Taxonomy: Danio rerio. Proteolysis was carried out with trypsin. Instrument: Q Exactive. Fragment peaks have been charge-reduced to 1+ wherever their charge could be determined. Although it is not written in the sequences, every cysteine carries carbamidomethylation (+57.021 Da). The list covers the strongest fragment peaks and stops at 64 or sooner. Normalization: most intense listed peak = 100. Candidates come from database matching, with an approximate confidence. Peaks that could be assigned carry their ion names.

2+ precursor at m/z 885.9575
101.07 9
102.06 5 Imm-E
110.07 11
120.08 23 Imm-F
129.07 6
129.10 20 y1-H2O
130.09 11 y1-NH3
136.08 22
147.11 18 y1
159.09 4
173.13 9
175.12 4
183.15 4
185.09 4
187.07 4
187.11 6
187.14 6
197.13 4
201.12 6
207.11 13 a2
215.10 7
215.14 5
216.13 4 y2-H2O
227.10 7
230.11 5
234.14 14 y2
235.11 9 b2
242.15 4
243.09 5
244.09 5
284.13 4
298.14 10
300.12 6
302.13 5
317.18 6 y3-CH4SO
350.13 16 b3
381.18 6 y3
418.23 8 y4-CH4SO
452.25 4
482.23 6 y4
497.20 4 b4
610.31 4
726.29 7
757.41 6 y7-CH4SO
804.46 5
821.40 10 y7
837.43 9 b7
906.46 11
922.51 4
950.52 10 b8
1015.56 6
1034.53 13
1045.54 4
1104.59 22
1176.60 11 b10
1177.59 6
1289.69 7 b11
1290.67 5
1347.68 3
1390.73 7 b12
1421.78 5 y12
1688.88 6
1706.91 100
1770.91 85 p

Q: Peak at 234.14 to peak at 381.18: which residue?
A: The spacing of 147.04 matches methionine (M) with oxidation, whose residue mass is 147.04.

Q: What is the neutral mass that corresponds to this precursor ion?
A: It is 1769.900 Da, since (m/z − 1.00728) × 2 gives that value.

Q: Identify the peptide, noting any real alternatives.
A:
#1 SFDFIARIPEITM(+15.99)SK - 99%

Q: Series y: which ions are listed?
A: y1, y2, y3, y4, y7 and y12.

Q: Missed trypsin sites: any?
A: 1 missed: after R7.

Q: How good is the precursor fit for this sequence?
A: The theoretical value, m/z 885.9584, yields a relative error of -1.0 ppm.

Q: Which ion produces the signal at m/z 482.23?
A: You are looking at y4 at m/z 482.23, which corresponds to the last 4 residues (TMSK), charge 1+.